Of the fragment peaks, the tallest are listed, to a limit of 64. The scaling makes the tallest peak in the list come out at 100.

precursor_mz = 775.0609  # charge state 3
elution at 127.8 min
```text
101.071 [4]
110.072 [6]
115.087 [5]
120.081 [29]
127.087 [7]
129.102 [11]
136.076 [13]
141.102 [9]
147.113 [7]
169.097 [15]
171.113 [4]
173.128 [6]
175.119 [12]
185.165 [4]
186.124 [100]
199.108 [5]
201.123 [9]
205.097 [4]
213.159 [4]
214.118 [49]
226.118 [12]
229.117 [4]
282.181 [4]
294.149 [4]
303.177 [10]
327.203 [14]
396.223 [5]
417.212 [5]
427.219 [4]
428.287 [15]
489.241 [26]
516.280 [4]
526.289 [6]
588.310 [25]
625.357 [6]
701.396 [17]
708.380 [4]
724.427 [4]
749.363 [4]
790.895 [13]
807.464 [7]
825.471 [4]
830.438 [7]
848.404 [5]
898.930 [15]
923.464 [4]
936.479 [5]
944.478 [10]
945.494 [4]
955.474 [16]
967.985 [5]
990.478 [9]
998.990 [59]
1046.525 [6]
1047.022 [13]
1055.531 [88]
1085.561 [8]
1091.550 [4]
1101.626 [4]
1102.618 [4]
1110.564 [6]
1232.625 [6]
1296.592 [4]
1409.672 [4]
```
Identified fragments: [(186.12, "a2"), (1055.53, "y18^2"), (998.99, "y17^2"), (214.12, "b2"), (120.08, "Imm-F"), (489.24, "y4"), (588.31, "y5"), (701.40, "y6"), (955.47, "y16^2"), (898.93, "y15^2"), (327.20, "b3"), (790.90, "y13^2"), (1047.02, "y18-17^2"), (175.12, "y1"), (944.48, "y8"), (303.18, "y2"), (990.48, "y17-17^2"), (201.12, "int LS"), (1085.56, "b10"), (830.44, "y7"), (1046.53, "y18-18^2"), (1232.63, "b11"), (173.13, "int LS-28"), (848.40, "y14^2"), (396.22, "b4-18"), (185.17, "int VL-28"), (1091.55, "y9"), (213.16, "int VL"), (101.07, "Imm-Q")]
Candidate: NVLSLTDRGEFFNELVGQ[Deamidated]QR
Chance of being right: 0.90
Other possibilities: NVLSLTDRGEFFNELVGQQ[Deamidated]R, 0.10
Positional isomers that this scan does not fully resolve.
Mods: deamidation on Q18 | Error: +0.2 ppm | Intensity explained: 73% | Bonds covered: 15 of 19 | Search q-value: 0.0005 | Species: Mus musculus | Observed mass: 2322.161 Da | Order not shown by the fragments: N1-V2, R8-E10, G17-Q18

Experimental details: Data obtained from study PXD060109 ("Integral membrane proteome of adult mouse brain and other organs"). The sample analysed here came from Mus musculus. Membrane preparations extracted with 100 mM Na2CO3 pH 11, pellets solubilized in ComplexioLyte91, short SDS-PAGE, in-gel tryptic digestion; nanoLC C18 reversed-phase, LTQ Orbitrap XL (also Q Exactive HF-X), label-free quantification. Sample conditions: genotype: wild type; material: lung; extract: integral membrane fraction (carbonate-extracted); time: adult. The proteins were cleaved with trypsin.